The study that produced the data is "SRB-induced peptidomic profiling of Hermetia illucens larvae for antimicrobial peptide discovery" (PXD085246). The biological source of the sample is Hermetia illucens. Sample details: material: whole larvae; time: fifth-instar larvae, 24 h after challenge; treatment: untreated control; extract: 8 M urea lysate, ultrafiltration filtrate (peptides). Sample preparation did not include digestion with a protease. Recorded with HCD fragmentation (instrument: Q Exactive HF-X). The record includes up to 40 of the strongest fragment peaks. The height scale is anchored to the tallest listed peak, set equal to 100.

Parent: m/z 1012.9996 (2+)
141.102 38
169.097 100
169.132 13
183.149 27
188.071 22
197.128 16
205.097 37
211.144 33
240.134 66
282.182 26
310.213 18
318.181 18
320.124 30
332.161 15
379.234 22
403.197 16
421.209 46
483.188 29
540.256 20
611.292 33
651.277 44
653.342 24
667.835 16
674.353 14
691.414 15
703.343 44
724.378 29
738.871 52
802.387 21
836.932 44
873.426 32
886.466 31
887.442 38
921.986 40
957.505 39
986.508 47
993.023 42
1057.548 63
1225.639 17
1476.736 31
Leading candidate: ALPYHAAYVAPAYGFDLW
How sure: 98%
Alternative assignments: -
Modified residues: none | Formula: C101H133N21O24 | Calculated monoisotopic mass: 2023.9832 Da | Precursor mass error: +0.7 ppm | Bond coverage: 9 of 17 | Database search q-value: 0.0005 | Source protein: Uncharacterized protein (HERILL_LOCUS4050, A0A7R8UHV2) | Position in protein: 55-72 | Protein's organism: Hermetia illucens
Assigned peaks: 205.097 (y1), 318.181 (y2), 282.182 (b3), 653.342 (b6), 724.378 (b7), 887.442 (b8), 986.508 (b9), 1057.548 (b10), 1225.639 (b12), 240.134 (APA internal), 320.124 (GFD internal), 332.161 (PAY internal), 403.197 (APAY internal), 483.188 (YGFD internal), 540.256 (PYHAA internal), 651.277 (PAYGFD internal)